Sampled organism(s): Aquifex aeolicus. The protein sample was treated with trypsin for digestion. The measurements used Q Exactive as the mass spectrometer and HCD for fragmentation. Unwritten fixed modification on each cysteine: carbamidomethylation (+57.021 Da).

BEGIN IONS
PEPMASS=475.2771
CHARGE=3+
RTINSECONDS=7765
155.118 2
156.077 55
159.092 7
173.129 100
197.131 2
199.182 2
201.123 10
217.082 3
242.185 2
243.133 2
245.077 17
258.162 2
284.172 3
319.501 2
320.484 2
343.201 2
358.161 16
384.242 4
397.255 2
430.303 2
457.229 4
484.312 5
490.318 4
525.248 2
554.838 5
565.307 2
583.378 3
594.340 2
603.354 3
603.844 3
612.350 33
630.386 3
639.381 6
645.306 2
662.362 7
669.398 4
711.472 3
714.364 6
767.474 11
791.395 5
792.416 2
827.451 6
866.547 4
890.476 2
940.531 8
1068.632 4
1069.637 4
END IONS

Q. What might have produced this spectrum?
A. SIDELVKEILKH
Reliability: near certain, 99%

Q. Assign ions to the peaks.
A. y1+ 156.077; a2+ 173.129; b2+ 201.123; int. DE-CO 217.082; int. LK 242.185; int. EL 243.133; int. DE 245.077; y2+ 284.172; int. IDE 358.161; y6++ 384.242; y3+ 397.255; int. DELV 457.229; int. KEIL 484.312; y8++ 490.318; y9++ 554.838; y10-H2O++ 603.354; y10-NH3++ 603.844; y10++ 612.350; y5+ 639.381; y6+ 767.474; y7+ 866.547